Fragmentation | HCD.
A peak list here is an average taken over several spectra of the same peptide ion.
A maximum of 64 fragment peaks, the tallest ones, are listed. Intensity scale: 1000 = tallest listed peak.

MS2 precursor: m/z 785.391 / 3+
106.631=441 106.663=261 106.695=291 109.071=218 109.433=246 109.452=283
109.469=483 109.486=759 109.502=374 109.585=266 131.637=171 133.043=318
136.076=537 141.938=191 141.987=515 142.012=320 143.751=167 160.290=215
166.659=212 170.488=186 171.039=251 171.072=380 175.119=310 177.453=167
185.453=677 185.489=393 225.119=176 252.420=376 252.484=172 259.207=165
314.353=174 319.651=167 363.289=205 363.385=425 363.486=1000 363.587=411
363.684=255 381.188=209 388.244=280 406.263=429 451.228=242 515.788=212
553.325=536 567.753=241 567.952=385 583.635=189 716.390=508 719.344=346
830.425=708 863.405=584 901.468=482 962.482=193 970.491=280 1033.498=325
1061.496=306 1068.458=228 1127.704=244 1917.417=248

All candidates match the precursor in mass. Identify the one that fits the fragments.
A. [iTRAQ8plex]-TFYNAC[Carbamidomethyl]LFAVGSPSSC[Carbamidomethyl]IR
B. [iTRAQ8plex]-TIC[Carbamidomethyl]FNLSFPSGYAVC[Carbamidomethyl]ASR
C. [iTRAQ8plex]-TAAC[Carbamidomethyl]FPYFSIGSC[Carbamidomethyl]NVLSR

Candidate A.

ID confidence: 0.99
Ions assigned: 133.043 -> immonium C(cam); 136.076 -> immonium Y; 175.119 -> y1; 406.263 -> b1; 553.325 -> b2; 716.390 -> b3; 719.344 -> y6; 830.425 -> b4; 863.405 -> y8; 901.468 -> b5; 962.482 -> y9; 1033.498 -> y10; 1061.496 -> b6